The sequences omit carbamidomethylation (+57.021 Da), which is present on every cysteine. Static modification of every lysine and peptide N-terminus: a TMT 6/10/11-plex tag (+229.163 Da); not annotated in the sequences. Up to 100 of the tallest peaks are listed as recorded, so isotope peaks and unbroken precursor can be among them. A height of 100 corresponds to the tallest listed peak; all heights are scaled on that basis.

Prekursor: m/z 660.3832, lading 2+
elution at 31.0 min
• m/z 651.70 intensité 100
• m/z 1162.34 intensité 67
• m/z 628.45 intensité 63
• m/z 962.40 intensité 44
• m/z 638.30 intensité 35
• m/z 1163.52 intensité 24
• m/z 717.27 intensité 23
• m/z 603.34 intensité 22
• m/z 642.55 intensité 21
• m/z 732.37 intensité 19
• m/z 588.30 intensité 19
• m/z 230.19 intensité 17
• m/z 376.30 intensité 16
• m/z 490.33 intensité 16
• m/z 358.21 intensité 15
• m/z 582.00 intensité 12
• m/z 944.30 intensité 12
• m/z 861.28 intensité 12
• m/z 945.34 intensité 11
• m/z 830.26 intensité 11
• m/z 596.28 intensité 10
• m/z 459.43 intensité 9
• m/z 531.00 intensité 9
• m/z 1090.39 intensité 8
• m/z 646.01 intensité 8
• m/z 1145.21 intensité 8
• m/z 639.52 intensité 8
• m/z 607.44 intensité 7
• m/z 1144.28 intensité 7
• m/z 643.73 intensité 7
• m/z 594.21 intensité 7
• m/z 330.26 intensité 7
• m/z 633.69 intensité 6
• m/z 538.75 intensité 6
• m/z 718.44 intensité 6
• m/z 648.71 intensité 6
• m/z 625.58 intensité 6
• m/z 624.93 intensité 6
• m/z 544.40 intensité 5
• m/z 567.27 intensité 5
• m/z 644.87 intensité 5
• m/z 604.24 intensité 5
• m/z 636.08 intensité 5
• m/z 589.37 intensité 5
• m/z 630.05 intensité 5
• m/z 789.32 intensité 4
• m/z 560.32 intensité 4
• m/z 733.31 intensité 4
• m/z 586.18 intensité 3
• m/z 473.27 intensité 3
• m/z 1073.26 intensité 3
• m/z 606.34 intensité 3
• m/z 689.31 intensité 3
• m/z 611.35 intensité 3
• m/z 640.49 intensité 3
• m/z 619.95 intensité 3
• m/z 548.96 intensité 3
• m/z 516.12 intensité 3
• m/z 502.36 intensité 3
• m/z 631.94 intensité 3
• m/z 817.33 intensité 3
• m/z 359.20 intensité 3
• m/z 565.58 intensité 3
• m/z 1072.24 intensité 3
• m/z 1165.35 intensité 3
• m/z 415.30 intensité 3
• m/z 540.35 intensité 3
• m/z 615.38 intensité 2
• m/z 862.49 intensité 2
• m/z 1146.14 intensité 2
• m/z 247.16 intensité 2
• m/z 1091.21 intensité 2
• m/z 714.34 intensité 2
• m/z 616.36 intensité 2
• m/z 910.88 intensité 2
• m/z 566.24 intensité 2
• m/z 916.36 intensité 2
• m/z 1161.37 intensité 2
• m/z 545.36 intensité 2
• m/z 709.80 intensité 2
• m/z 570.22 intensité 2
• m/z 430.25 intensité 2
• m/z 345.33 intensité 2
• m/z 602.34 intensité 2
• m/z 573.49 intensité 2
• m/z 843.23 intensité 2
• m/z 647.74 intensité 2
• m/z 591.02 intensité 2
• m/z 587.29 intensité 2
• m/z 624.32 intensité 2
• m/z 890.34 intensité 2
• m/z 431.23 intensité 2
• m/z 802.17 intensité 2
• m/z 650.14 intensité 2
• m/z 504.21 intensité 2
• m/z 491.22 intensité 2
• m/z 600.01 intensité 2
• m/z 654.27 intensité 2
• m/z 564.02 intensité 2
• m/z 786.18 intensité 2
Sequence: QTEELNK
Conf.: near certain, 99%
Alternatives: n/a
Formula: C51[13C]8H100N12[15N]2O19
Theoretical neutral mass: 1318.7498 Da
Bonds covered: 6 of 6
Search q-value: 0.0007
Observed mass: 1318.752 Da
Stretches of unproven order: none
Fragment ions:
330.26,a(1)
358.21,b(1)
376.30,y(1)
459.43,b(2)
490.33,y(2)
491.22,y(2) 13C
560.32,a(3)
570.22,b(3)-H2O
588.30,b(3)
589.37,b(3) 13C
603.34,y(3)
604.24,y(3) 13C
651.70,parent-H2O^2
714.34,y(4)-H2O
717.27,b(4)
718.44,b(4) 13C
732.37,y(4)
733.31,y(4) 13C
830.26,b(5)
861.28,y(5)
944.30,b(6)
962.40,y(6)

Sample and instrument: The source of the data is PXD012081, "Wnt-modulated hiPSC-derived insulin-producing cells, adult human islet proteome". The sample was taken from Homo sapiens. Experimental condition: run type: fraction series; material: hiPSC-derived pancreatic endocrine cells and adult pancreatic islets (mixed in TMT pool); extract: basic pH reversed-phase peptide fraction. The peptides result from digestion with trypsin. Fragmentation by CID; spectra measured on Orbitrap Fusion. Fragments were measured at unit resolution, so match them within 0.5 m/z.